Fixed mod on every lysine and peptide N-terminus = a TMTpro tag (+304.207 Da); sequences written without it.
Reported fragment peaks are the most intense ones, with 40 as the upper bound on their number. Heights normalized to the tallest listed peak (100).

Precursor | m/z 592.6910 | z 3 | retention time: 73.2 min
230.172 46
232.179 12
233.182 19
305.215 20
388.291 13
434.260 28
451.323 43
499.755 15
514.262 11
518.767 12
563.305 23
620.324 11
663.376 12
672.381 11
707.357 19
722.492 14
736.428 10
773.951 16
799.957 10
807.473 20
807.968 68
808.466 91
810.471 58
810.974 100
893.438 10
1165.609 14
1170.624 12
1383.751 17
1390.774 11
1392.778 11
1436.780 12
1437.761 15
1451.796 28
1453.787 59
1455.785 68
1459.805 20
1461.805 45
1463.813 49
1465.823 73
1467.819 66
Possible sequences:
  EEGSWKK | 90%
Modifications: only the fixed ones
Elemental formula: C62[13C]21H133N13[15N]6O22
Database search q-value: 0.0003
Organism: Mus musculus
Measured neutral mass: 1775.051 Da
Residues the ladder does not order: none
Ion assignments:
305.215 → cleaved tag
434.260 → b1
451.323 → y1
563.305 → b2
620.324 → b3
663.376 → b6^2+
707.357 → b4
893.438 → b5

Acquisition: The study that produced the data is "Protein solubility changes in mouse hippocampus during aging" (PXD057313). This one is from Mus musculus. Peptides were produced with trypsin as the protease. Spectra from Orbitrap Exploris 480, fragmentation method HCD.